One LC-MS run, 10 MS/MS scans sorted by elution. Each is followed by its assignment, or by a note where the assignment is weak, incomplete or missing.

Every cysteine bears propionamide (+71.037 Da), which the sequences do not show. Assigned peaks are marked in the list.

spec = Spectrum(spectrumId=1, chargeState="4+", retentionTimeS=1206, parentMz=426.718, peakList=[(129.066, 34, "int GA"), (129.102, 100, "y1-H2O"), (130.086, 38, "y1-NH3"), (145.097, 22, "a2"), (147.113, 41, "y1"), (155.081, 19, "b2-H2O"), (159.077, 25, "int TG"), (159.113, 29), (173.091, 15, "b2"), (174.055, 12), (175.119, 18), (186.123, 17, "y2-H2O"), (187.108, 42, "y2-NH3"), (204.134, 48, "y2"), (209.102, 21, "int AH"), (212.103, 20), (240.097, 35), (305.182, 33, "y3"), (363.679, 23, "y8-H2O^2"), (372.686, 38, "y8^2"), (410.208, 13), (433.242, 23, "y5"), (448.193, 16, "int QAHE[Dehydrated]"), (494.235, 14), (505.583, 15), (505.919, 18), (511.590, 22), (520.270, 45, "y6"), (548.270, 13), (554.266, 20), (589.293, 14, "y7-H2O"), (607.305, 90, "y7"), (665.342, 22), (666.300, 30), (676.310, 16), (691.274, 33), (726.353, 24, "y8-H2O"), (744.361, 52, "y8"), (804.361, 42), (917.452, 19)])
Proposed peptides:
#1 ATQAHE[Dehydrated]NIIHSSGATGK, 0.50
#2 AT[Dehydrated]QAHENIIHSSGATGK, 0.25

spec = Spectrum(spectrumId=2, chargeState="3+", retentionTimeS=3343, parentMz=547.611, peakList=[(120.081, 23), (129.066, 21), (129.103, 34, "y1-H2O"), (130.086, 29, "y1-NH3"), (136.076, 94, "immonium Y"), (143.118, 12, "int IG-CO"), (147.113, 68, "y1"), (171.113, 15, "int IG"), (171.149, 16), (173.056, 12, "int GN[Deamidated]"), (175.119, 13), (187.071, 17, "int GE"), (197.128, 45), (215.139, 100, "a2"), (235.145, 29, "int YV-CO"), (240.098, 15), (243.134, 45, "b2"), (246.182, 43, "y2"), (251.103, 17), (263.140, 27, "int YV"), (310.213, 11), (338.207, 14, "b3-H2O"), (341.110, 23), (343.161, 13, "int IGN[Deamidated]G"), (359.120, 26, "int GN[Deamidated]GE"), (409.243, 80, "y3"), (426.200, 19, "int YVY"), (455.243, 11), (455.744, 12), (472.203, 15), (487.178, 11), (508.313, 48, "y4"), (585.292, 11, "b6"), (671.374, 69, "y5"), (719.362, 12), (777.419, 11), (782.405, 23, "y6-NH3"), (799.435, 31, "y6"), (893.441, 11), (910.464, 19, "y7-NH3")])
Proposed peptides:
#1 EIIGN[Deamidated]GEQQYVYVK, 0.90
Bonds covered: 8 of 13; Protein: Endoribonuclease LACTB2 (LACTB2, Q1LZ83)

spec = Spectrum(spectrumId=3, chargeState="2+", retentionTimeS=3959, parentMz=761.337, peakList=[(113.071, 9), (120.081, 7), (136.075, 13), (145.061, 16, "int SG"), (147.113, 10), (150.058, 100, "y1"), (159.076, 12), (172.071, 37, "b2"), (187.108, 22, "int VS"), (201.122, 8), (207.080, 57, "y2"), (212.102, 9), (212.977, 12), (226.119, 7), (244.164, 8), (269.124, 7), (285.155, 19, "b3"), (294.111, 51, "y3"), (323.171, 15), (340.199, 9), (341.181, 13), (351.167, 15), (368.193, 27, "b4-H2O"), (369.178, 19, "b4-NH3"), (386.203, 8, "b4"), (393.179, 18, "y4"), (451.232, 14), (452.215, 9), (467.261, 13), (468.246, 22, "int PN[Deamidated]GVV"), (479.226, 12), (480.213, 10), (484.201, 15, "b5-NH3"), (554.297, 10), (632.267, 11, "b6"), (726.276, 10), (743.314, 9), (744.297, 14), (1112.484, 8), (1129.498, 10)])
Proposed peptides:
#1 GNLTDMEPN[Deamidated]GVVSGM, 0.65
#2 GNLTDMEPNGVVSGM selected as M+1, 0.25
Protein: 4-hydroxyphenylpyruvate dioxygenase (HPD, Q5EA20)

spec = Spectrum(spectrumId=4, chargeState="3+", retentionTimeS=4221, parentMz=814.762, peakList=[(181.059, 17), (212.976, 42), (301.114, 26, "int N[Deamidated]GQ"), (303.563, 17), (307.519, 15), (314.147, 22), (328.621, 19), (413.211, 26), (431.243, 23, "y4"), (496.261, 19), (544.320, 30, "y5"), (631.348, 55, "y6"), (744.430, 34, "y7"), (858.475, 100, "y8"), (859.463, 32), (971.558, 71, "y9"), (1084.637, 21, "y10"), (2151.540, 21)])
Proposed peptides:
#1 SLKEQNDELN[Deamidated]GQIINLSIQGAR selected as M+1, 0.60
#2 SLKEQNDELNGQIINLSIQGAR selected as M+2, 0.10
#3 SLKEQN[Deamidated]DELNGQIINLSIQGAR selected as M+1, 0.10
Protein: Rab11 family-interacting protein 3 (RAB11FIP3, A0A3Q1LHY8)

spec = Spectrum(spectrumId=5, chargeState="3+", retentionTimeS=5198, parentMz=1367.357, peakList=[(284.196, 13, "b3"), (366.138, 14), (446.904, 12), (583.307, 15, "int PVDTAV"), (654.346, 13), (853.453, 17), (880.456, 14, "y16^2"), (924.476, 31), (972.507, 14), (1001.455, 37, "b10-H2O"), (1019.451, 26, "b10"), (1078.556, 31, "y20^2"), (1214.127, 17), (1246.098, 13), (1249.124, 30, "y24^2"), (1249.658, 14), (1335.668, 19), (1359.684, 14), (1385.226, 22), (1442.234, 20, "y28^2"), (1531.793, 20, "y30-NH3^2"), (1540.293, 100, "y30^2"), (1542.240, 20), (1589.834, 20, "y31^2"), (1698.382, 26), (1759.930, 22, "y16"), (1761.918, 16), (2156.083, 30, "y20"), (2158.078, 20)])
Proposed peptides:
#1 GLLSDSMTDVPVDTAVAAQAPAVEGLTETEAEELRAELAK selected as M+2, 0.60

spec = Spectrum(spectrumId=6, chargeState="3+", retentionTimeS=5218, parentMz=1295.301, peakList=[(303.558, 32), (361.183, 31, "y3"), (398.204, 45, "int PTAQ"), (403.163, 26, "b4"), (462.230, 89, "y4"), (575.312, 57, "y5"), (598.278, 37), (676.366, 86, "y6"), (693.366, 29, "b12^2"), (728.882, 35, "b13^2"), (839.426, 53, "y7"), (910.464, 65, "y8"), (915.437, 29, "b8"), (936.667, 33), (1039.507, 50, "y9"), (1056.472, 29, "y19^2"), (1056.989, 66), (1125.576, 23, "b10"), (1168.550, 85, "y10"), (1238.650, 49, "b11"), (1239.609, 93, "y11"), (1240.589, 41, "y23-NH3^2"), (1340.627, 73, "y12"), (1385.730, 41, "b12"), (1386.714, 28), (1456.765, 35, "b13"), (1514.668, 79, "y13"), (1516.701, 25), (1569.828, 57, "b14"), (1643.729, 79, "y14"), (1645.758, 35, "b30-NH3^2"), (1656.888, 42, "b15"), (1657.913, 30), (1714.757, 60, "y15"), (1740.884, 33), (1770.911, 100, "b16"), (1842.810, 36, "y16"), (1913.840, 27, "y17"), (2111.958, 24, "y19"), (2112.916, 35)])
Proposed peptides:
#1 AMAEINERPIIFALSNPTAQAECTAEEAYTLTEGR selected as M+2, 0.99
Bonds covered: 24 of 34; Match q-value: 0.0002; Protein: Malic enzyme (ME2, A0A3Q1MWG7)

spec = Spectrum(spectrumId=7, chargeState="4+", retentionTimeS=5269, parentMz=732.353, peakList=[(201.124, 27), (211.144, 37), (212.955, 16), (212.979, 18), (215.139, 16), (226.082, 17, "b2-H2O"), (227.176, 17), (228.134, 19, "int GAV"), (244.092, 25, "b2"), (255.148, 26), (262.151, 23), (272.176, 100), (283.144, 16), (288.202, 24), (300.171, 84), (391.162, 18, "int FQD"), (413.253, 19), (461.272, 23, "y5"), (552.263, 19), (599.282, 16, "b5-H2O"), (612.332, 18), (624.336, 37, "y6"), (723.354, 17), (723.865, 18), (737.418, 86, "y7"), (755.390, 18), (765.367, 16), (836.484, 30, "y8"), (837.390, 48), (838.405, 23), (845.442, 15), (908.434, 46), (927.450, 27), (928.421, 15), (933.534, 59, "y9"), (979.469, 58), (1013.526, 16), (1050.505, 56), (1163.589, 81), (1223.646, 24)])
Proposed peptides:
#1 ENYPIFYLFQDGDFENPVLYSGAVK selected as M+1, 0.55
#2 ENYPIFYLFQDGDFEN[Deamidated]PVLYSGAVK, 0.25
#3 ENYPIFYLFQ[Deamidated]DGDFENPVLYSGAVK, 0.10
Protein: Endoplasmic reticulum resident protein 29 (ERP29, P81623)

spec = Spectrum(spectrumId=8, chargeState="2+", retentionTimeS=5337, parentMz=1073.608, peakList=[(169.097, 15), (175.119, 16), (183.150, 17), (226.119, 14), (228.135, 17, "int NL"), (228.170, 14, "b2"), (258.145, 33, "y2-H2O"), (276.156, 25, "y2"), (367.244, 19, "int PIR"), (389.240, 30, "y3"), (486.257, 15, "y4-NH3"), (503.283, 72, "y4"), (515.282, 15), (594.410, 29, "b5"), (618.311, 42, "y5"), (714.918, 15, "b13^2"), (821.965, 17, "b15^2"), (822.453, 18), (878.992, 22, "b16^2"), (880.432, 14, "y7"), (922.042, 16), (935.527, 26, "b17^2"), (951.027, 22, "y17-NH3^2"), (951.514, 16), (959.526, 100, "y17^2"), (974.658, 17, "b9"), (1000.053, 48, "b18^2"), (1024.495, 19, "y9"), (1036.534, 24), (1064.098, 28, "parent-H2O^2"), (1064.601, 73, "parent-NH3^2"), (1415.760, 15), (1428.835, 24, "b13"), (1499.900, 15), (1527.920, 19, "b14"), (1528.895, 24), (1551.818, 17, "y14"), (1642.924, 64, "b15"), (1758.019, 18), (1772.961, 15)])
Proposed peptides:
#1 VKPIRPIGIFSGYVDNLEK selected as M+1, 0.99
Bonds covered: 11 of 18; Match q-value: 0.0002

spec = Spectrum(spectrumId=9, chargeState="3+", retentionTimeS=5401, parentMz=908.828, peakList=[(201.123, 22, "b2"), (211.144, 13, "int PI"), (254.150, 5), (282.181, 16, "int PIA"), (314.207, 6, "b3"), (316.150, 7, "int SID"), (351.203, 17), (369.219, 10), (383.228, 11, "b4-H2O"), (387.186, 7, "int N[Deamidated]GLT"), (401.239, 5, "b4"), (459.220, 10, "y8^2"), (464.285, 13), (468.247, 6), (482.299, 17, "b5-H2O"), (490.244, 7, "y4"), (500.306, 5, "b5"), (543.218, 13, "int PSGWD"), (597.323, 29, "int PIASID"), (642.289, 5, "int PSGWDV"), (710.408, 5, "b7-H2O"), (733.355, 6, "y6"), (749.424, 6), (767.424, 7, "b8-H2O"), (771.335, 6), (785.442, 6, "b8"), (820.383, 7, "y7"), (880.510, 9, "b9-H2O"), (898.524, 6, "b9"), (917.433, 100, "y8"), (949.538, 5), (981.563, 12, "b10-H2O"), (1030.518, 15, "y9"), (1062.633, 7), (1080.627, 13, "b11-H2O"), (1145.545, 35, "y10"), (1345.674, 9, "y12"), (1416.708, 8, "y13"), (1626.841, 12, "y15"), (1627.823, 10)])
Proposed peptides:
#1 SILSVLN[Deamidated]GLTVPIASIDIPSGWDVEK, 0.95
Bonds covered: 15 of 25; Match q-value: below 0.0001

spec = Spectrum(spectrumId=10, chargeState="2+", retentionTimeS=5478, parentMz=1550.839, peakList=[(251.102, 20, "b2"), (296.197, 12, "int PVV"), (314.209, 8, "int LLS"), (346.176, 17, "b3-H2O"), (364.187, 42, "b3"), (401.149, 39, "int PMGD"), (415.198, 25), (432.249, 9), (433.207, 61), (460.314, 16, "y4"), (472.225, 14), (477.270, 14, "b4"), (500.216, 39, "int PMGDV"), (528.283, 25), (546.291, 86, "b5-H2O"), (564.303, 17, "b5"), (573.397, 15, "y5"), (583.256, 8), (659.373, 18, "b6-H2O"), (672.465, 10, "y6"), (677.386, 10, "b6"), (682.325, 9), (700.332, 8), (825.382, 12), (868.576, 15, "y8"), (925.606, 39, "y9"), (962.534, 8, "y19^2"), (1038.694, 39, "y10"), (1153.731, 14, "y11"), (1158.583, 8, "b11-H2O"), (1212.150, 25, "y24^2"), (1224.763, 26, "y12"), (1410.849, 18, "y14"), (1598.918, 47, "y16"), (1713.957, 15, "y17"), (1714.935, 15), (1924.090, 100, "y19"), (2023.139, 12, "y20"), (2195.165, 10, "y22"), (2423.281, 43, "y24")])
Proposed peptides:
#1 SYLLSLPMGDVPIDGMSVADLGPVVLSLLK selected as M+1, 0.99
Bonds covered: 19 of 29; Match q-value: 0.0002; Protein: NmrA-like family domain-containing protein 1 (NMRAL1, Q0VCN1)

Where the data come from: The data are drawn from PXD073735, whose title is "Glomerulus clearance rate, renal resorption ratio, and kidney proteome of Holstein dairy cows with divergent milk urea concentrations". The sample material stems from Bos taurus. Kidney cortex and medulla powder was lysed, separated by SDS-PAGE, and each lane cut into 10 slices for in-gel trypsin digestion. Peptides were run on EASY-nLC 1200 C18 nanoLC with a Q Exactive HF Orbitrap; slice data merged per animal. Conditions of this sample: strain: German Holstein; material: kidney cortex and medulla; medium: total mixed ration, 15% crude protein. Enzymatic digestion was performed using trypsin. Spectrometer: Q Exactive HF.